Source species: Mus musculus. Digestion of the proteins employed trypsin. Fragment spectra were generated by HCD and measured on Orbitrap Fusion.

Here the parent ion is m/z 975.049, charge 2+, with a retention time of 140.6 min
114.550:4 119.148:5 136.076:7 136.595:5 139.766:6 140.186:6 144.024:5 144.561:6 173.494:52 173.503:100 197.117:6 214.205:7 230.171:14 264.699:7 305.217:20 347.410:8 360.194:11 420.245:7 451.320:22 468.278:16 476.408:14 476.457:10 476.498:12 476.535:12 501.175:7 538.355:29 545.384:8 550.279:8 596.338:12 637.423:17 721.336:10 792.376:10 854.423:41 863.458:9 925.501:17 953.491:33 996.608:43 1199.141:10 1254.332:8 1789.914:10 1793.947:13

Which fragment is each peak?
451.320 → y1 +K[TMTpro]
538.355 → y2 +S
637.423 → y3 +V
996.608 → y6 +PVY
468.278 → b1 +[TMTpro]-Y
596.338 → b2 +Q
854.423 → b4 +EE
953.491 → b5 +V
925.501 → a5
360.194 → internal PVY
136.076 → immonium Y
305.217 → intact tag

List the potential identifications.
[TMTpro]-YQEEVPVYVSK[TMTpro]
Conf.: 0.99

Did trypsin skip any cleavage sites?
Zero.

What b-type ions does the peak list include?
b1, b2, b4 and b5.